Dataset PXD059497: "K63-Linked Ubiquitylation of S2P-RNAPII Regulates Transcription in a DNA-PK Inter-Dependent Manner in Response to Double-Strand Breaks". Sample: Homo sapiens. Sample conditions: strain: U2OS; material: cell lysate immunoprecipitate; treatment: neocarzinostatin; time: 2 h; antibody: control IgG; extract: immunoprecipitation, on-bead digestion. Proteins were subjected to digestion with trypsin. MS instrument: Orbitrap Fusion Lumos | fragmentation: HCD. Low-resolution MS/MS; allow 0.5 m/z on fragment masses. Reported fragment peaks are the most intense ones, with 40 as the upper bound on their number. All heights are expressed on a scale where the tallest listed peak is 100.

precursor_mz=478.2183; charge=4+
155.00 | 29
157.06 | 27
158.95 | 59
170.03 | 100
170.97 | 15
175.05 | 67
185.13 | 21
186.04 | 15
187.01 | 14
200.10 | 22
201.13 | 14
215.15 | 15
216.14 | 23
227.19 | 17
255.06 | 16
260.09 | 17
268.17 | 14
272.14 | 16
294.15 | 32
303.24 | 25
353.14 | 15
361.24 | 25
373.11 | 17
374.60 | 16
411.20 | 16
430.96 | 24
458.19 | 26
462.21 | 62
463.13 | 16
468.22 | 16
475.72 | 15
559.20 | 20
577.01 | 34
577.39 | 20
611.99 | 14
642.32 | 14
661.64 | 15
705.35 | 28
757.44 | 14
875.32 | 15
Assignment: WIC[Carbamidomethyl]HC[Carbamidomethyl]FMAVKDTGER
Match confidence: 99%
Other possibilities: nothing close
PTMs: carbamidomethylation on C3 and carbamidomethylation on C5
Chemical formula: C82H124N24O23S3
Explained intensity: 41%
Bonds covered: 6 of 14
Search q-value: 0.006
Neutral mass: 1908.844 Da
Order taken from the database: W1-C5, F6-M7, A8-V9, K10-D11, G13-E14
Interpreted peaks: {"y1-H2O": 157.06, "Imm-W": 158.95, "y1": 175.05, "a2": 272.14, "y6^2+": 353.14, "y3": 361.24, "y4": 462.21, "y4 iso1": 463.13, "y5-H2O": 559.20, "y5 or y10^2+": 577.01, "y6": 705.35, "b5": 757.44, "y8": 875.32}